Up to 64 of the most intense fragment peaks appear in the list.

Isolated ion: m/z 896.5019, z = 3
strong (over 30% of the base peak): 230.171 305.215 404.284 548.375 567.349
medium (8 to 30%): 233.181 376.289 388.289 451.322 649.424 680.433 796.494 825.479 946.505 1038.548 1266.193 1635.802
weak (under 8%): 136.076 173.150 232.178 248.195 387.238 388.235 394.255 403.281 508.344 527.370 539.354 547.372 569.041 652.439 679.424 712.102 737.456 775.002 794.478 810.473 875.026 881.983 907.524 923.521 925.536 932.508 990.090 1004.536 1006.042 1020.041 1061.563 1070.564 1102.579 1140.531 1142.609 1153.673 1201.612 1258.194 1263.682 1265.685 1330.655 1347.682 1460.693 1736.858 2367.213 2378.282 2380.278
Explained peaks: y1 +K(tmtpro) (451.322) | y2 +P (548.375) | y3 +T (649.424) | y4 +F (796.494) | y5 +E (925.536) | y6²⁺ +K(tmtpro) (679.424) | y8²⁺ +YE (825.479) | y12²⁺ (1004.536) | y14²⁺ +YI (1142.609) | b1 +(tmtpro)-V (404.284) | b2 +Y (567.349) | b3 +I (680.433) | b4 +G (737.456) | b5 +G (794.478) | b6 +E (923.521) | b7 +D (1038.548) | b8 +Y (1201.612) | b9 +E (1330.655) | b10²⁺ +K(tmtpro) (881.983) | b11²⁺ +E (946.505) | b12²⁺ +F (1020.041) | b13²⁺ +T (1070.564) | y5-H2O (907.524) | b13-H2O²⁺ (1061.563) | a1 (376.289) | a2 (539.354) | a3 (652.439) | internal K(tmtpro)EFT (810.473) | immonium Y (136.076) | tag ion (305.215)
Candidate sequences:
1. (tmtpro)-VYIGGEDYEK(tmtpro)EFTPK(tmtpro) - very high, 99%
PTMs: a TMTpro tag on the N-terminus, a TMTpro tag on K10 and a TMTpro tag on K15 | Formula: C106[13C]21H194N20[15N]6O36 | Mass error: +6.1 ppm | Cleavages seen: 14 of 14 | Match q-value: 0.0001 | Source protein: Indolethylamine N-methyltransferase (Inmt, P40936) | Organism: Mus musculus

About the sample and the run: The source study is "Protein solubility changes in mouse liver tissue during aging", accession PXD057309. The biological source of the sample is Mus musculus. The sample: run type: fraction series; material: liver; fraction: 48. Digestion protease: trypsin. Fragmentation by HCD; spectra measured on Orbitrap Exploris 480.